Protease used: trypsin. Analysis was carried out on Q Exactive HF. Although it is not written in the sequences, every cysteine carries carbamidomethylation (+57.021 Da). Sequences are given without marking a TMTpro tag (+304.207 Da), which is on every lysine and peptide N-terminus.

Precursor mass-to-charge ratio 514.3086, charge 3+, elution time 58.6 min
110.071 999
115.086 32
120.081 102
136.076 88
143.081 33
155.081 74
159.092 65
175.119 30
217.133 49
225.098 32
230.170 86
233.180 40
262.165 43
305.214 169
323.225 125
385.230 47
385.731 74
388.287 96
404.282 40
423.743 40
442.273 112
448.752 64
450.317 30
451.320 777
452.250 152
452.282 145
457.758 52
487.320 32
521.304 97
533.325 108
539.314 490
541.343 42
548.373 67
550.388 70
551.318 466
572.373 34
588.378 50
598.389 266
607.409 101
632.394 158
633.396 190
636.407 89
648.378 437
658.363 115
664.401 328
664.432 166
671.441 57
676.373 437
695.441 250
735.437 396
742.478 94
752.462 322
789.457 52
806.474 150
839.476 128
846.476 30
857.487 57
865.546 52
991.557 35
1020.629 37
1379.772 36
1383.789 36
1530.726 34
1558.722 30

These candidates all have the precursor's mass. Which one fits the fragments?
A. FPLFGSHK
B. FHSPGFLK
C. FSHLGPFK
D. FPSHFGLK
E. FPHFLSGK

Answer: C, FSHLGPFK.

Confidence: near certain, 99%
Assignments: immonium H (110.071); immonium F (120.081); internal-GP (155.081); internal-SH (225.098); cleaved tag (305.214); b5++ (423.743); y1 (451.320); b1 (452.282); b2-H2O (521.304); b2 (539.314); y2 (598.389); a3 (648.378); b3-H2O (658.363); b3 (676.373); y3 (695.441); y4-NH3 (735.437); y4 (752.462); b4 (789.457); b5 (846.476); y5 (865.546)